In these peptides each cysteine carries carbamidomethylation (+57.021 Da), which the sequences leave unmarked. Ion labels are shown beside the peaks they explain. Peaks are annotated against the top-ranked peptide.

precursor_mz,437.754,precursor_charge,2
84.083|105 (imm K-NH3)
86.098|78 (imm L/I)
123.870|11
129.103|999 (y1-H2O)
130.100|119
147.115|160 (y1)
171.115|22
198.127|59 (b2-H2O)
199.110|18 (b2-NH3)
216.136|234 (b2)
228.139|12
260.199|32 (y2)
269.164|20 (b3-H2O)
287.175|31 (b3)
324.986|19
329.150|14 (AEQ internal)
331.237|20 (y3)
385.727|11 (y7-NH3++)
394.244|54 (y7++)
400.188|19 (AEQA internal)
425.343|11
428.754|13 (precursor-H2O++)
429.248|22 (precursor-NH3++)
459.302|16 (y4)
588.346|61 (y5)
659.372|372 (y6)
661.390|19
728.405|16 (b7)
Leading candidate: SKAEQALK
Confidence in the match: 0.99
Next best: nothing close
Modifications: none | Formula: C37H67N11O13 | Intensity explained: 92% | Bonds covered: 7 of 7 | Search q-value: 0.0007 | Taxon: Escherichia coli | Measured neutral mass: 873.493 Da

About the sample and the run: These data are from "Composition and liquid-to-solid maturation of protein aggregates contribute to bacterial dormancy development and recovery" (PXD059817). The origin of the sample is Escherichia coli. The sample: material: cells; extract: insoluble protein aggregates (detergent-washed pellet). The peptides result from digestion with trypsin. Spectra were acquired on Q Exactive HF.